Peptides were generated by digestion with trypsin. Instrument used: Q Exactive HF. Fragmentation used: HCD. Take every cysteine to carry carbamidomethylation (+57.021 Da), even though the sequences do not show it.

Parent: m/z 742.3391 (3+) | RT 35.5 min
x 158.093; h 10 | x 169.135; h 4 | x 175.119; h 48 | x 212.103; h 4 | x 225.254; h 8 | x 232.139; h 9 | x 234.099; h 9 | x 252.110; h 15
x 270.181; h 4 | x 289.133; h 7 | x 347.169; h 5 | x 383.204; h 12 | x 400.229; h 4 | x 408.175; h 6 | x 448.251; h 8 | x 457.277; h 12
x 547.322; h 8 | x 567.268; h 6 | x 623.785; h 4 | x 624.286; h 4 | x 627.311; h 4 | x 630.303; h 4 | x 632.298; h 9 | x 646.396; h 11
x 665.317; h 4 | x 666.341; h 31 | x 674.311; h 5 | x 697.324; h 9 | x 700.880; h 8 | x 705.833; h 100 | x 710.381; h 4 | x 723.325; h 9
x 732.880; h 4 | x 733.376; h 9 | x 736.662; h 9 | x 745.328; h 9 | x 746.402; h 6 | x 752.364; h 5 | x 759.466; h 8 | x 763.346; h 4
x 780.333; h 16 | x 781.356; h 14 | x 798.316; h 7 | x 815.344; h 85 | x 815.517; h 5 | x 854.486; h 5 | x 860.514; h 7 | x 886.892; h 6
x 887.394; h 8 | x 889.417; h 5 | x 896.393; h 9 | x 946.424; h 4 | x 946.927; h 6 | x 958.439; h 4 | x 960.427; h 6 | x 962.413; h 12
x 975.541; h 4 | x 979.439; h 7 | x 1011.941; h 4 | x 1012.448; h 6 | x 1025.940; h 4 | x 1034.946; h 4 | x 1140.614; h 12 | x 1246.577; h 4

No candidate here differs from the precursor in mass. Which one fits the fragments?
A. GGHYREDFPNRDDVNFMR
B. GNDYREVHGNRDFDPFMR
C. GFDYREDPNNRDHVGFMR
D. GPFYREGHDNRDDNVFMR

GGHYREDFPNRDDVNFMR (A). Ion types: b and y; matched: 15 for A, 5 for B, 4 for C and 10 for D.

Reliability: very high, 99%
Annotation: y1-NH3 = 158.09 | y1 = 175.12 | int PN = 212.10 | b3-H2O = 234.10 | b3 = 252.11 | y2-NH3 = 289.13 | b7 2+ = 408.18 | y4 = 567.27 | y10-NH3 2+ = 623.79 | y10-NH3 2+ isotope = 624.29 | y10 2+ = 632.30 | y5 = 666.34 | y11-NH3 2+ = 697.32 | y11 2+ = 705.83 | y17 3+ = 723.33 | precursor-NH3 3+ = 736.66 | y12 2+ = 763.35 | b13 2+ = 780.33 | b7-NH3 = 798.32 | b7 = 815.34 | b15 2+ = 886.89 | b15 2+ isotope = 887.39 | y7 = 896.39 | b16 2+ = 960.43 | b8 = 962.41 | b17 2+ = 1025.94